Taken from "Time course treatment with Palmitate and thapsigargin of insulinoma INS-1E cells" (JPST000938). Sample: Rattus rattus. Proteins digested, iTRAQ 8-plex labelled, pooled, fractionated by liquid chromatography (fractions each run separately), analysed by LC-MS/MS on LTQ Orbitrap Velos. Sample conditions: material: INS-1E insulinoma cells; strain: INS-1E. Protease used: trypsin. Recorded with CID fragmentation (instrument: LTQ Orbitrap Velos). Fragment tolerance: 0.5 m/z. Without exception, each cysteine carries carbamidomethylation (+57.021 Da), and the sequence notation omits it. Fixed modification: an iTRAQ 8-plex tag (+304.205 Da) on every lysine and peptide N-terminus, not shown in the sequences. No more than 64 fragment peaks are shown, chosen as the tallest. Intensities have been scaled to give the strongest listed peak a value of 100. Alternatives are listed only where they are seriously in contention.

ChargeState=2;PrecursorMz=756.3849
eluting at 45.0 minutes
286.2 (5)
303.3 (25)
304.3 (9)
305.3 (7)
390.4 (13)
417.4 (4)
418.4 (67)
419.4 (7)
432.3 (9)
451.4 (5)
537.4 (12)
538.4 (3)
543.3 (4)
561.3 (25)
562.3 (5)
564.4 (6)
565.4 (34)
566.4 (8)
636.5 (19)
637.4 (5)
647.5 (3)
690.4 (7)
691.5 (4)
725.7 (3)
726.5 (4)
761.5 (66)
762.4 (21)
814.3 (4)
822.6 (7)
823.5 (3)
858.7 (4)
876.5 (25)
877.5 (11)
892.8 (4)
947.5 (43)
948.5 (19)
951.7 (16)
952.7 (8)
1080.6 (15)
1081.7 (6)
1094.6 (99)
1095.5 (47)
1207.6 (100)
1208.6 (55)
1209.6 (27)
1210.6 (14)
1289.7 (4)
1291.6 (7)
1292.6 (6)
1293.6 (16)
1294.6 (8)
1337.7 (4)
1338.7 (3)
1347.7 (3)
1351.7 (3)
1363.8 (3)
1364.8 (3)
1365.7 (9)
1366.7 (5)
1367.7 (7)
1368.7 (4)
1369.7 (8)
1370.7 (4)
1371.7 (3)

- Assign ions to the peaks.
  [(303.3, "y(2) +QR"), (432.3, "y(3) +E"), (561.3, "y(4) +E"), (690.4, "y(5) +E"), (761.5, "y(6) +A"), (876.5, "y(7) +D"), (947.5, "y(8) +A"), (1094.6, "y(9) +F"), (418.4, "b(1) +L"), (565.4, "b(2) +F"), (636.5, "b(3) +A"), (822.6, "b(5) +DA"), (951.7, "b(6) +E"), (1080.6, "b(7) +E"), (1337.7, "b(9) +EQ"), (286.2, "y(2)-17"), (543.3, "y(4)-18"), (390.4, "a(1)"), (537.4, "a(2)"), (419.4, "b(1) iso1"), (562.3, "y(4) iso1"), (566.4, "b(2) iso1"), (637.4, "b(3) iso1"), (762.4, "y(6) iso1"), (823.5, "b(5) iso1"), (877.5, "y(7) iso1"), (948.5, "y(8) iso1"), (952.7, "b(6) iso1"), (1081.7, "b(7) iso1"), (1095.5, "y(9) iso1"), (1338.7, "b(9) iso1")]

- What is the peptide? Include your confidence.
  LFADAEEEQR - 99%

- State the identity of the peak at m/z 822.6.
  m/z 822.6, ion b(5), the first 5 residues (LFADA), charge 1+.

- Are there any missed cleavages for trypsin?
  Missed cleavages: none.

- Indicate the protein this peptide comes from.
  Vesicle-fusing ATPase (Nsf, Q9QUL6, Rattus norvegicus), residues 305 to 314.